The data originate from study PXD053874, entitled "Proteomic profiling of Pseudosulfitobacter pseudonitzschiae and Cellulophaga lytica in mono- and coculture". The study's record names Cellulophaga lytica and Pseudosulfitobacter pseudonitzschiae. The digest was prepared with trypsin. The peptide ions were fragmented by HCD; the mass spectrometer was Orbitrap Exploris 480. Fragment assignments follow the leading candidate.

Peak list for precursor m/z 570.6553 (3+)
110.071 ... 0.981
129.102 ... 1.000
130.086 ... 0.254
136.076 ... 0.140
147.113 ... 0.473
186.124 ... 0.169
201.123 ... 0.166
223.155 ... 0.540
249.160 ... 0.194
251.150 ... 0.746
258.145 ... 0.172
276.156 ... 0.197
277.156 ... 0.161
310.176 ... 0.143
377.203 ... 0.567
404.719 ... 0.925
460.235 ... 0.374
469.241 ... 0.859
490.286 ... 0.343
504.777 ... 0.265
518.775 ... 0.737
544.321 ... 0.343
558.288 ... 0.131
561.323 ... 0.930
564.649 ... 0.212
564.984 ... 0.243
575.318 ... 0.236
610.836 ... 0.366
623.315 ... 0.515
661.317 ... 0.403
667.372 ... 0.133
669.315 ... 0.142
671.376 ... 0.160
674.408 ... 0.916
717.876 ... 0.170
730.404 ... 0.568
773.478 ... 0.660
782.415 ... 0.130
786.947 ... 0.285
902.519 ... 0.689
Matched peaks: {"y1-H2O": 129.102, "imm H": 110.071, "y5": 561.323, "b7++": 404.719, "y6": 674.408, "b8++": 469.241, "b2": 251.150, "b9++": 518.775, "y8": 902.519, "y7": 773.478, "y13++": 730.404, "y3": 377.203, "a2": 223.155, "b5": 623.315, "y1": 147.113, "b8-H2O++": 460.235, "b11++": 610.836, "y4": 490.286, "y10++": 544.321, "y14++": 786.947, "y1-NH3": 130.086, "precursor-H2O+++ M+1": 564.984, "b10++": 575.318, "precursor-H2O+++": 564.649, "y2": 276.156, "y2-H2O": 258.145, "internal-GK": 186.124, "b12++": 667.372, "b14++": 782.415}
Best hit: HLKEDGKEVIAITEK
Estimated probability: 99%
Modifications: none
Molecular formula: C75H128N20O25
Calculated monoisotopic mass: 1708.9359 Da
Error: +4.7 ppm
Matched intensity: 88%
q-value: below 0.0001
Protein: Amidinotransferase (Celly_2178, F0RF24)
Location: 222-236
Protein's organism: Cellulophaga lytica
Order taken from the database: K3-D5, G6-K7